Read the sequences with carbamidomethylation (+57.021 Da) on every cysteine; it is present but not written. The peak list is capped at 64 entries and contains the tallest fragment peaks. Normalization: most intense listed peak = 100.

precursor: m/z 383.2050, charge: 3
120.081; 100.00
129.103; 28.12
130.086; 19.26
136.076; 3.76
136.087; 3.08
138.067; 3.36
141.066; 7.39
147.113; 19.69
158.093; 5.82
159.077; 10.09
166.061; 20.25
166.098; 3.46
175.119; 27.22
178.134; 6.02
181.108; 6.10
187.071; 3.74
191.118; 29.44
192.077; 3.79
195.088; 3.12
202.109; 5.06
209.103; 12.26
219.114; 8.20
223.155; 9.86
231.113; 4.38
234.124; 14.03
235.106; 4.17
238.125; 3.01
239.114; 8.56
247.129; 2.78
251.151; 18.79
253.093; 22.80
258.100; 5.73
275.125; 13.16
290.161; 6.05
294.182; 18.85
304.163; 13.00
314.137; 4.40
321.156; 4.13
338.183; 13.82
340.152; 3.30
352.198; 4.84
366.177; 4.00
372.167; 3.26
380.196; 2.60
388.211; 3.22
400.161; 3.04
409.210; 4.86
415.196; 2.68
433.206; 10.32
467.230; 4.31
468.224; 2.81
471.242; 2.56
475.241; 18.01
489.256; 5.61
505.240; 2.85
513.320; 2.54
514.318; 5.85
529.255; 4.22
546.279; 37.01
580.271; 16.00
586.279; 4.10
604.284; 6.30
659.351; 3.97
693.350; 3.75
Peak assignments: y1 = 147.11, y2 = 294.18, y3 = 409.21, y5 = 659.35, b2 = 251.15, b3 = 388.21, b4 = 489.26, y1-H2O = 129.10, y1-NH3 = 130.09, a2 = 223.16, int(HTL) = 352.20, int(LHD) = 366.18, int(HDF) = 400.16, int(TLHD) = 467.23, imm(F) = 120.08
Possible peptides:
* IHHTLHDFK, probability 99%
Formula: C53H78N16O13 | Calculated mass: 1146.5934 Da | Bond coverage: 6 of 8 | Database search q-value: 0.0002 | From protein: Fumarate reductase subunit D (frdD, B4EWY4) | Position in protein: 83-91 | Species: Proteus mirabilis | Neutral mass: 1146.593 Da

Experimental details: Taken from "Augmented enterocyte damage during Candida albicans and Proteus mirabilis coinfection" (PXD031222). Species listed for the study: Candida albicans and Proteus mirabilis HI4320. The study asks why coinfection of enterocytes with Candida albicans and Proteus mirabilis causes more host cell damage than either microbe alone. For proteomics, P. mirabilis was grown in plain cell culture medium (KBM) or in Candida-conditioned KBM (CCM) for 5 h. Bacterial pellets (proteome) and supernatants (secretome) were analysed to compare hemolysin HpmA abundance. Recorded for this sample: strain: HI4320; medium: KBM cell culture medium; treatment: none (unconditioned medium); time: 5 h. The digestion used trypsin. Spectra were acquired on Q Exactive HF.